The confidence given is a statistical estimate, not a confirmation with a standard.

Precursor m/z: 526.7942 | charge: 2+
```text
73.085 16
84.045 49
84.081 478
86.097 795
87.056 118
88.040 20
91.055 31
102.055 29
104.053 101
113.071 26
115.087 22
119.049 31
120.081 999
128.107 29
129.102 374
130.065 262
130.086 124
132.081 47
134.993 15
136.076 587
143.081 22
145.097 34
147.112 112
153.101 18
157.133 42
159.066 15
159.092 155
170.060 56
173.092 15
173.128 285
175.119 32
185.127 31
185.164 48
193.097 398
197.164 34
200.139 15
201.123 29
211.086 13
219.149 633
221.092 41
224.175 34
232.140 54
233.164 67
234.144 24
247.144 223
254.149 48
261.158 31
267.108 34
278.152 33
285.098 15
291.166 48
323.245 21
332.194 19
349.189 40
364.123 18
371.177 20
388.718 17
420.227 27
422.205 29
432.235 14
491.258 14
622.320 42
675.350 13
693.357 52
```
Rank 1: VFIASLMGSK (confidence 99%)
Modified residues: none | Precursor error: +0.2 ppm | Bond coverage: 7 of 9 | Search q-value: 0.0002 | Observed mass: 1051.574 Da | Residues whose order the peaks leave open: V1-F2, S5-L6
Peak identities: 147.112 y1 | 234.144 y2 | 291.166 y3 | 422.205 y4 | 622.320 y6 | 693.357 y7 | 247.144 b2 | 129.102 y1-18 | 130.086 y1-17 | 675.350 y7-18 | 219.149 a2 | 157.133 int. IA-28 | 173.128 int. SL-28 | 185.127 int. IA | 201.123 int. SL | 233.164 int. FI-28 | 261.158 int. FI | 332.194 int. FIA | 84.081 imm K-17 | 86.097 imm L/I | 104.053 imm M | 120.081 imm F

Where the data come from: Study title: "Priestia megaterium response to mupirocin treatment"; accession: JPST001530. The analysed material came from Priestia megaterium NBRC 15308 = ATCC 14581. For digestion, trypsin was used. Recorded on Q Exactive.